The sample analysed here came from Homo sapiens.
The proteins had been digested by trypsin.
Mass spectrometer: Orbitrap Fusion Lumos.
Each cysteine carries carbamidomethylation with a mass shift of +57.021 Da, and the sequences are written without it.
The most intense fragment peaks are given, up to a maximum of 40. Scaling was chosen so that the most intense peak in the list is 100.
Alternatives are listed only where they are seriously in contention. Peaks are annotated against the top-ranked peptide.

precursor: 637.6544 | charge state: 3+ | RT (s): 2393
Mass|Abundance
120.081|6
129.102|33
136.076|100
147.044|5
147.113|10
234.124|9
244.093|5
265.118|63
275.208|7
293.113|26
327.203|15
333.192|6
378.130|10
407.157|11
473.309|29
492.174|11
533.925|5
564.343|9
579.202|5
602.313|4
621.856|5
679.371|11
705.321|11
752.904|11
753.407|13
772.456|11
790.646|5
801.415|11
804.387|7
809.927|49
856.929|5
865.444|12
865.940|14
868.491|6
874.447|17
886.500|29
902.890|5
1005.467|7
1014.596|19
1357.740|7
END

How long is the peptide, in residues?
The peptide is 16 residues long.

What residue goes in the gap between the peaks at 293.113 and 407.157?
The observed gap, 114.044, agrees with the residue mass of asparagine (N), 114.043.

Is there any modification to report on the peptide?
The answer is no.

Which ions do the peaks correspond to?
  147.113 y1
  275.208 y2
  473.309 y4
  772.456 y7
  886.500 y8
  1014.596 y9
  564.343 y10^2
  621.856 y11^2
  1357.740 y12
  679.371 y12^2
  752.904 y13^2
  809.927 y14^2
  874.447 y15^2
  293.113 b2
  407.157 b3
  129.102 y1-H2O
  868.491 y8-H2O
  801.415 y14-NH3^2
  865.444 y15-H2O^2
  865.940 y15-NH3^2
  265.118 a2
  244.093 internal EN
  327.203 internal PTK
  378.130 internal FDD
  492.174 internal NFDD
  120.081 F immonium
  136.076 Y immonium
  753.407 y13^2 M+1

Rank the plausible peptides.
YENFDDIKNGLEPTKK
Estimated confidence: firm, 99%

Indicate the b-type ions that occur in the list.
b2 and b3.

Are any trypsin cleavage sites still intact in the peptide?
The peptide has 2, after K8 and K15.

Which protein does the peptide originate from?
Phosphatidylinositol 3-kinase catalytic subunit type 3 (PIK3C3, Q8NEB9), residues 405 to 420.